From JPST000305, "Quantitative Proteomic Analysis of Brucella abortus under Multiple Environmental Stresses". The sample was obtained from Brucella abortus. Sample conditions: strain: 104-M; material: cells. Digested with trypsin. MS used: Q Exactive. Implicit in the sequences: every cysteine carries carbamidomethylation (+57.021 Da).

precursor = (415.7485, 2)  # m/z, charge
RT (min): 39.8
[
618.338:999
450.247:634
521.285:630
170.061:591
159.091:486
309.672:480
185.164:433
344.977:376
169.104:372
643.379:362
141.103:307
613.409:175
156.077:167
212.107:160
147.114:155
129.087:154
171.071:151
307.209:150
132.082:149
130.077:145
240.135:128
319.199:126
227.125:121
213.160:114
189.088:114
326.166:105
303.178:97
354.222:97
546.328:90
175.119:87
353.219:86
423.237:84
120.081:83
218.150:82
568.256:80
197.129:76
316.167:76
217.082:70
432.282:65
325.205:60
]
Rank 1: VLPAFAGR
Conf.: 99%
Competing matches: none
Modified residues: none; Chemical formula: C39H63N11O9; Calculated mass: 829.4810 Da; Bonds covered: 5 of 7; Precursor neutral mass: 829.482 Da; Specificity: one end was not made by the enzyme; Residues the ladder does not order: V1-L2, A6-G7
What each peak is: [(120.081, "immonium F"), (175.119, "y_1"), (185.164, "a_2"), (213.160, "b_2"), (303.178, "y_3"), (309.672, "y_6^2"), (316.167, "int PAF"), (450.247, "y_4"), (521.285, "y_5"), (618.338, "y_6")]